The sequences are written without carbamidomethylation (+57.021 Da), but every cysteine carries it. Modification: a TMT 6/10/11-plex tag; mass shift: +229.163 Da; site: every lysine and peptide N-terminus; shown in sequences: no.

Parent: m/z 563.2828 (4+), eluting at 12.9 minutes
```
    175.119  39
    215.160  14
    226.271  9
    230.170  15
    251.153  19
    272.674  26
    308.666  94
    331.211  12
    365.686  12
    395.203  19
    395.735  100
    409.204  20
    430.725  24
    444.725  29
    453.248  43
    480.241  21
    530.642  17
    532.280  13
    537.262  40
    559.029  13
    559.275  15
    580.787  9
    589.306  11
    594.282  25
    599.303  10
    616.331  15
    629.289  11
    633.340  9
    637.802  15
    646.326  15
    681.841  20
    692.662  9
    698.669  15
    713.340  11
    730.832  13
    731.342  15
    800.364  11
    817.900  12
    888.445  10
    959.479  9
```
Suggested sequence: RDDNSAANNSAN(+0.98)EKER
Conf.: 0.99
Chemical formula: C83[13C]8H150N28[15N]2O36
Error: -0.8 ppm
From protein: Eukaryotic translation initiation factor 4 gamma 2 (EIF4G2, P78344)
Species: Homo sapiens
Neutral mass: 2249.102 Da
Fragment annotation:
175.119	y_1
331.211	y_3++
395.735	y_4++
453.248	y_5++
532.280	y_7++
589.306	y_8++
646.326	y_9++
681.841	y_10++
817.900	y_13++
251.153	b_2++
616.331	b_3
308.666	b_3++
365.686	b_4++
409.204	b_5++
888.445	b_6
444.725	b_6++
959.479	b_7
480.241	b_7++
537.262	b_8++
594.282	b_9++
637.802	b_10++
730.832	b_12++
692.662	b_15+++
580.787	y_8-NH3++
599.303	b_3-NH3
713.340	b_4-NH3
800.364	b_5-NH3
629.289	b_10-NH3++
559.029	parent-NH3++++
230.170	cleaved tag
559.275	parent-NH3++++ 13C

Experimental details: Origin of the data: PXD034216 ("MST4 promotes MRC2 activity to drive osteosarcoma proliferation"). Taxon: Homo sapiens. Recorded for this sample: strain: SaOS-2; material: osteosarcoma cells; tmt mix: MST4 overexpression and empty vector control, three replicates each. Digestion protease: trypsin. Instrument used: Orbitrap Fusion. Fragmentation used: HCD.